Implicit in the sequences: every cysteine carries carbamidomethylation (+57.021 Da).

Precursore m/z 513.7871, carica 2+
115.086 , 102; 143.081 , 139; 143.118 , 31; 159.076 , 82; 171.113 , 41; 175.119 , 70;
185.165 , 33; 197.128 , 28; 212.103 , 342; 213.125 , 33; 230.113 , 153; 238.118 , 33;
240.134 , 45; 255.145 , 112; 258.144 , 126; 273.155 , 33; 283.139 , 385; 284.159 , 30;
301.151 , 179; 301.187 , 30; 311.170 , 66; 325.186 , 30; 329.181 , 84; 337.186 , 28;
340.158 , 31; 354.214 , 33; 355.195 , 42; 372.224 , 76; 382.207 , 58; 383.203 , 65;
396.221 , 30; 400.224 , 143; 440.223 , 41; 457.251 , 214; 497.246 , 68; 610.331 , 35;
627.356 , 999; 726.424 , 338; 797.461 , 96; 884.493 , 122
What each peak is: {"283.139": "b4-H2O", "212.103": "b3-H2O", "726.424": "y8", "457.251": "y5", "301.151": "b4", "230.113": "b3", "143.081": "b2", "258.144": "SAV internal", "884.493": "y10", "115.086": "a2", "797.461": "y9", "329.181": "ASAV internal", "159.076": "AS internal", "175.119": "y1", "497.246": "y6-NH3", "383.203": "y4-NH3", "382.207": "b5-H2O", "240.134": "SAV-H2O internal", "171.113": "AV internal", "440.223": "y5-NH3", "610.331": "y7-NH3", "273.155": "a4", "143.118": "AV-CO internal", "325.186": "LGGP internal"}
ID: AASAVLGGPAGR
Chance of being right: 0.99
Modifications: none | Calculated mass: 1025.5618 Da | Error: -2.1 ppm | Explained intensity: 62% | Backbone bonds with an ion: 5 of 11 | Residues whose order the peaks leave open: V5-G7, G8-G11

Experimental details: Conditions of this sample: run type: standard. These are HCD spectra. The sample consists of synthetic peptides.